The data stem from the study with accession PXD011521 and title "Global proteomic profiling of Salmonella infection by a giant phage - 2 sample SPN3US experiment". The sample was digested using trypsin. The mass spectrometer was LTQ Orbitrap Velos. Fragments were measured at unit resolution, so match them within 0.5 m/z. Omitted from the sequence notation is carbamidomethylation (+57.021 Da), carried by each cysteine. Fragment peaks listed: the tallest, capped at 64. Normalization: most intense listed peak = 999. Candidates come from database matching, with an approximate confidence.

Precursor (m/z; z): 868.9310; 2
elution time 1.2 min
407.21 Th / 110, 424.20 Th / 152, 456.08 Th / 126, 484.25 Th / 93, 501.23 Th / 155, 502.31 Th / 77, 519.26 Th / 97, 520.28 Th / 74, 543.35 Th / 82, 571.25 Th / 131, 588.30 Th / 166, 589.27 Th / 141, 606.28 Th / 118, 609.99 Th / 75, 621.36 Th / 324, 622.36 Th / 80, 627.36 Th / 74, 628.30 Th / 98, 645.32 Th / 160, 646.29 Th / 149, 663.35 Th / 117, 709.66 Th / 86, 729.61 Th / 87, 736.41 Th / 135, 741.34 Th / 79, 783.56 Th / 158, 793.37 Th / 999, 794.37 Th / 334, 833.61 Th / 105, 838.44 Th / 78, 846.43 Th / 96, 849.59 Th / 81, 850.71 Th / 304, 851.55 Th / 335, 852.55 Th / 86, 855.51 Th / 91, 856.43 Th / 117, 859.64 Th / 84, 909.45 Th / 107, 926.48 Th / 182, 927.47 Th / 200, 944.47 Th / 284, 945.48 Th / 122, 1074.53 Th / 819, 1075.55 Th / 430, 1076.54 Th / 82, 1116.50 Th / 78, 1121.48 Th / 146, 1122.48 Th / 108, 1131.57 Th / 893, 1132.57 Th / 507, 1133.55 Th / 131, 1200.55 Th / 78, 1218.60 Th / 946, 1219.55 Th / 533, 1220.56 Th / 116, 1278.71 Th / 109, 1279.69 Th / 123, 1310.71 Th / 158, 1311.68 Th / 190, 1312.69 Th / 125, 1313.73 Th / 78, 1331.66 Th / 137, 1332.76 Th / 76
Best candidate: GNFSLSGPLAGDTLTMR
ID confidence: very strong
Modified residues: none
Elemental formula: C74H121N21O25S
Precursor error: -5.1 ppm
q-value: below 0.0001
Measured neutral mass: 1735.847 Da
Assignments:
407.21 Th / 110 y3, 424.20 Th / 152 unassigned, 456.08 Th / 126 unassigned, 484.25 Th / 93 unassigned, 501.23 Th / 155 b5-H2O, 502.31 Th / 77 unassigned, 519.26 Th / 97 b5, 520.28 Th / 74 y4, 543.35 Th / 82 unassigned, 571.25 Th / 131 unassigned, 588.30 Th / 166 b6-H2O, 589.27 Th / 141 unassigned, 606.28 Th / 118 b6, 609.99 Th / 75 y12++, 621.36 Th / 324 y5, 622.36 Th / 80 y5 13C, 627.36 Th / 74 unassigned, 628.30 Th / 98 unassigned, 645.32 Th / 160 b7-H2O, 646.29 Th / 149 unassigned, 663.35 Th / 117 b7, 709.66 Th / 86 unassigned, 729.61 Th / 87 unassigned, 736.41 Th / 135 y6, 741.34 Th / 79 unassigned, 783.56 Th / 158 y15++, 793.37 Th / 999 y7, 794.37 Th / 334 y7 13C, 833.61 Th / 105 unassigned, 838.44 Th / 78 unassigned, 846.43 Th / 96 y8-H2O, 849.59 Th / 81 unassigned, 850.71 Th / 304 unassigned, 851.55 Th / 335 unassigned, 852.55 Th / 86 unassigned, 855.51 Th / 91 b9-H2O, 856.43 Th / 117 b9-NH3, 859.64 Th / 84 unassigned, 909.45 Th / 107 unassigned, 926.48 Th / 182 b10-H2O, 927.47 Th / 200 b10-NH3, 944.47 Th / 284 b10, 945.48 Th / 122 b10 13C, 1074.53 Th / 819 y10, 1075.55 Th / 430 y10 13C, 1076.54 Th / 82 unassigned, 1116.50 Th / 78 b12, 1121.48 Th / 146 unassigned, 1122.48 Th / 108 unassigned, 1131.57 Th / 893 y11, 1132.57 Th / 507 y11 13C, 1133.55 Th / 131 unassigned, 1200.55 Th / 78 unassigned, 1218.60 Th / 946 y12, 1219.55 Th / 533 y12 13C, 1220.56 Th / 116 unassigned, 1278.71 Th / 109 unassigned, 1279.69 Th / 123 unassigned, 1310.71 Th / 158 unassigned, 1311.68 Th / 190 unassigned, 1312.69 Th / 125 unassigned, 1313.73 Th / 78 unassigned, 1331.66 Th / 137 y13, 1332.76 Th / 76 y13 13C